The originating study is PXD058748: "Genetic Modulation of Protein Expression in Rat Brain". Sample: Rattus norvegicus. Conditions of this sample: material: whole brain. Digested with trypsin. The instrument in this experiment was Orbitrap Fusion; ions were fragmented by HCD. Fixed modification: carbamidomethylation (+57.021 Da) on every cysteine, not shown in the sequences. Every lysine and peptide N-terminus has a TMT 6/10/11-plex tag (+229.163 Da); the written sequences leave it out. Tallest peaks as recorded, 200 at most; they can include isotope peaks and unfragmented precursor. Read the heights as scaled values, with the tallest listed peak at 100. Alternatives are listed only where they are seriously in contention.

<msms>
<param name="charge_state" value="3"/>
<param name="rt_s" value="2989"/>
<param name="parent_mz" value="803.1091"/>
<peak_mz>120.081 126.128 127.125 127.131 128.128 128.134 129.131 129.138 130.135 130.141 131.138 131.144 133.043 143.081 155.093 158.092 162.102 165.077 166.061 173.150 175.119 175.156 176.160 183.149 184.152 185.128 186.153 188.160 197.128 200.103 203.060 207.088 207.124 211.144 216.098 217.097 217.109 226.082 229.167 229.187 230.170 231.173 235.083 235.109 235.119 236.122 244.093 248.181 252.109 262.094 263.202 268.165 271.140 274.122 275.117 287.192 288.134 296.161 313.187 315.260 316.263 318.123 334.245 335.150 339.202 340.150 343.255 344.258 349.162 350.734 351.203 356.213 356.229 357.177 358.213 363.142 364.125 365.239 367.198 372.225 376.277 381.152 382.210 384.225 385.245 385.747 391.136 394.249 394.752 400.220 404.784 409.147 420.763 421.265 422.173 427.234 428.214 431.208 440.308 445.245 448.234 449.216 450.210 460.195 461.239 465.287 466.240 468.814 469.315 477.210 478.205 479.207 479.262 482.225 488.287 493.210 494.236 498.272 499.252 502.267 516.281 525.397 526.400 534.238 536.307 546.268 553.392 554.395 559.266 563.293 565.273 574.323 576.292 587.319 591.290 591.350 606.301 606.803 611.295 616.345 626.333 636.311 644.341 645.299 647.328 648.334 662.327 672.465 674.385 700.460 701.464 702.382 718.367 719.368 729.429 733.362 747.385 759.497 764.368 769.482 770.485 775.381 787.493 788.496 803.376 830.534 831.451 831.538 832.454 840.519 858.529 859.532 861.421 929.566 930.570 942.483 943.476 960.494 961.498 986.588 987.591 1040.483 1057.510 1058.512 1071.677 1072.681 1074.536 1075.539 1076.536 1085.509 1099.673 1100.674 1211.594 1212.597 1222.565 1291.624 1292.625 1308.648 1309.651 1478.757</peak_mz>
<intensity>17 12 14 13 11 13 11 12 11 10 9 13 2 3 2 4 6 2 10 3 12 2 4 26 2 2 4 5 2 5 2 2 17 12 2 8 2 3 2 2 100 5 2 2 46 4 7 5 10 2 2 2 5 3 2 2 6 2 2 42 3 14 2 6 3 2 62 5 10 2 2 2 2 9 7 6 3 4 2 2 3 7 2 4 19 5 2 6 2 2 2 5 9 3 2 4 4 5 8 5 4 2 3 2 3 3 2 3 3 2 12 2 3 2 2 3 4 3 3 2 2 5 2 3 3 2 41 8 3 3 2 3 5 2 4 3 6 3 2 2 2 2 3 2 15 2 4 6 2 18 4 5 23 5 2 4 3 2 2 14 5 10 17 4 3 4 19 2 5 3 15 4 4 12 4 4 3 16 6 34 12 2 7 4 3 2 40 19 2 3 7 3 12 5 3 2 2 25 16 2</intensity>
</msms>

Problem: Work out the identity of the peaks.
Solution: 175.12 (y1), 335.15 (y2), 448.23 (y3), 576.29 (y4), 647.33 (y5), 718.37 (y6), 831.45 (y7), 960.49 (y8), 1074.54 (y9), 1211.59 (y10), 606.30 (y10 2+), 1308.65 (y11), 1478.76 (y13), 343.26 (b1), 440.31 (b2), 553.39 (b3), 700.46 (b4), 787.49 (b5), 858.53 (b6), 929.57 (b7), 986.59 (b8), 1099.67 (b9), 158.09 (y1-NH3), 318.12 (y2-NH3), 431.21 (y3-NH3), 559.27 (y4-NH3), 942.48 (y8-H2O), 1057.51 (y9-NH3), 1291.62 (y11-NH3), 769.48 (b5-H2O), 840.52 (b6-H2O), 315.26 (a1), 525.40 (a3), 672.47 (a4), 759.50 (a5), 830.53 (a6), 1071.68 (a9), 143.08 (int AA), 183.15 (int PI-CO), 185.13 (int IA), 200.10 (int AQ), 207.12 (int PH-CO), 211.14 (int PI), 216.10 (int NE-CO), 217.10 (int FS-H2O), 226.08 (int NE-H2O), 235.11 (int FS), 235.12 (int PH), 244.09 (int NE), 252.11 (int HN), 268.17 (int GLP), 271.14 (int AAQ), 274.12 (int IC), 313.19 (int AQI), 339.20 (int AGLP), 349.16 (int PHN), 357.18 (int NEI), 358.21 (int PIF), 363.14 (int HNE-H2O), 381.15 (int HNE), 384.23 (int IAAQ), 428.21 (int NEIA), 445.25 (int PIFS), 478.21 (int PHNE), 494.24 (int HNEI), 516.28 (int PIFSA), 587.32 (int PIFSAA), 591.29 (int PHNEI), 662.33 (int PHNEIA), 120.08 (imm. F), 133.04 (imm. C(cam)), 230.17 (intact tag), 126.13 (reporter), 127.13 (reporter), 127.13 (reporter), 128.13 (reporter), 128.13 (reporter), 129.13 (reporter), 129.14 (reporter), 130.14 (reporter), 130.14 (reporter), 131.14 (reporter), 131.14 (reporter), 184.15 (int PI-CO isotope), 231.17 (intact tag isotope), 236.12 (int PH isotope), 316.26 (a1 isotope), 344.26 (b1 isotope), 479.21 (int PHNE isotope), 526.40 (a3 isotope), 554.40 (b3 isotope), 606.80 (y10 2+ isotope), 648.33 (y5 isotope), 701.46 (b4 isotope), 719.37 (y6 isotope), 770.49 (b5-H2O isotope), 788.50 (b5 isotope), 831.54 (a6 isotope), 832.45 (y7 isotope), 859.53 (b6 isotope), 930.57 (b7 isotope), 961.50 (y8 isotope), 987.59 (b8 isotope), 1058.51 (y9-NH3 isotope), 1072.68 (a9 isotope), 1075.54 (y9 isotope), 1076.54 (y9 2nd isotope), 1100.67 (b9 isotope), 1212.60 (y10 isotope), 1292.63 (y11-NH3 isotope), 1309.65 (y11 isotope)

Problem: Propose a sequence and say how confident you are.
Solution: IPIFSAAGLPHNEIAAQICR - 99%

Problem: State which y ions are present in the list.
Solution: y1, y2, y3, y4, y5, y6, y7, y8, y9, y10, y11 and y13.